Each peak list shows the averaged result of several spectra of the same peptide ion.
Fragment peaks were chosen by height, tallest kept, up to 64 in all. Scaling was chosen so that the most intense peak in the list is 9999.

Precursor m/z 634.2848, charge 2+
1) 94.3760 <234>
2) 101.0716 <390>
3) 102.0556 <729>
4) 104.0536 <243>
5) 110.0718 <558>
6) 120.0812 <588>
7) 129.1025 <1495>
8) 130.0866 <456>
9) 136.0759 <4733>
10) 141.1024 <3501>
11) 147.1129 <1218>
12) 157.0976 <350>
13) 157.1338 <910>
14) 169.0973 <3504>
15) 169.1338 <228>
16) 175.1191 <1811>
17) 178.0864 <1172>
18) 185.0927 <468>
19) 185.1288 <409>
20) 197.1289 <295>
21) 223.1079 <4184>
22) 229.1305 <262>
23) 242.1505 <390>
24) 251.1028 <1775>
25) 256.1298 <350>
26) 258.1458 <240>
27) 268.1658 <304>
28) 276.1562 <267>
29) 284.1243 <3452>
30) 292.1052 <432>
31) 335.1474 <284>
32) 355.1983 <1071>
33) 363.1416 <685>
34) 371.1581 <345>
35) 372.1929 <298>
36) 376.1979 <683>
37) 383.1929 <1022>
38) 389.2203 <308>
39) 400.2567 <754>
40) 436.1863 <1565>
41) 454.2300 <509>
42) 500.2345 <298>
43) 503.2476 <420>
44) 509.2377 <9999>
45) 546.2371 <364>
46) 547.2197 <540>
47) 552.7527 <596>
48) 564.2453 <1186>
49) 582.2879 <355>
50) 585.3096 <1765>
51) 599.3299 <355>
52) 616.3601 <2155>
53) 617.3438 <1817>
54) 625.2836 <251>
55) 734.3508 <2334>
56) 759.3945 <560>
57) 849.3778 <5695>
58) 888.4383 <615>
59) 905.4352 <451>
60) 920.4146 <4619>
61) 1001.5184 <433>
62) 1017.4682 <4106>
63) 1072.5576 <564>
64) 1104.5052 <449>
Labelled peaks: 147.1129 (y1 +K); 276.1562 (y2 +E); 436.1863 (y3 +C(cam)); 564.2453 (y4 +Q); 734.3508 (y6 +VA); 849.3778 (y7 +D); 920.4146 (y8 +A); 1017.4682 (y9 +P); 509.2377 (y9++); 1104.5052 (y10 +S); 552.7527 (y10++); 251.1028 (b2 +YS); 129.1025 (y1-H2O); 130.0866 (y1-NH3); 258.1458 (y2-H2O); 546.2371 (y4-H2O); 547.2197 (y4-NH3); 500.2345 (y9-H2O++); 223.1079 (a2); 625.2836 (precursor-H2O++); 141.1024 (PA-CO internal); 157.0976 (SP-CO internal); 169.0973 (PA internal); 185.0927 (SP internal); 256.1298 (SPA internal); 284.1243 (PAD internal); 371.1581 (SPAD internal); 383.1929 (PADV internal); 454.2300 (PADVA internal); 582.2879 (PADVAQ internal); 101.0716 (imm. Q); 102.0556 (imm. E); 136.0759 (imm. Y)
Peptide: YSPADVAQC(cam)EK (very high)
Chemical formula: C53H82N14O20S | Share of listed intensity explained: 74%

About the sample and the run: The sample originates from Escherichia coli. Fragmentation = HCD.